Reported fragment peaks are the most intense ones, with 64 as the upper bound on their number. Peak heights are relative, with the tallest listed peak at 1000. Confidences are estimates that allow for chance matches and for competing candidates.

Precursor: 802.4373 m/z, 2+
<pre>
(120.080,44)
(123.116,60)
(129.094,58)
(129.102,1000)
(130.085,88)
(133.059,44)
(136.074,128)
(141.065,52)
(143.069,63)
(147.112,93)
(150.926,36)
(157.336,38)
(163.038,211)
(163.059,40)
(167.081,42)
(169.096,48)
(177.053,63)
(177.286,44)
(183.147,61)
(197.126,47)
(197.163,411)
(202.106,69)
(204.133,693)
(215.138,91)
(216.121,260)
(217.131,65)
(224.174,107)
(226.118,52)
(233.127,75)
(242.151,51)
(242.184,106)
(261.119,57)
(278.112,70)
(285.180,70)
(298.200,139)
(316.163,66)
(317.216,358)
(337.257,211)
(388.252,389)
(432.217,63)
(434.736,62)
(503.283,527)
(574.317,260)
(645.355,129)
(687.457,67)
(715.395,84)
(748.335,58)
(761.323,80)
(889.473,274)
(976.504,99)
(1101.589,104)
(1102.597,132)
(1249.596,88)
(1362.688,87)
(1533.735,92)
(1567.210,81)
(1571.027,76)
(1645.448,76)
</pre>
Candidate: KLLTGDSPFAAN[Deamidated]ALGK (very strong, 99%)
Mods: deamidation on N12
Elemental formula: C72H118N18O23
Monoisotopic mass: 1602.8617 Da
Mass error: -1.0 ppm
Share of listed intensity explained: 64%
Peaks accounted for: 120.080 = immonium F | 129.102 = y1-H2O | 130.085 = y1-NH3 | 147.112 = y1 | 197.126 = internal LT-H2O | 204.133 = y2 | 215.138 = internal LT | 224.174 = b2-H2O | 242.151 = internal ALG | 242.184 = b2 | 316.163 = internal PFA | 317.216 = y3 | 337.257 = b3-H2O | 388.252 = y4 | 503.283 = y5 | 574.317 = y6 | 645.355 = y7 | 715.395 = b7 | 889.473 = y9 | 976.504 = y10 | 1101.589 = b11 | 1102.597 = b11 M+1 | 1249.596 = y13 | 1362.688 = y14

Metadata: The enzyme used for digestion was trypsin. The spectra were recorded with HCD fragmentation.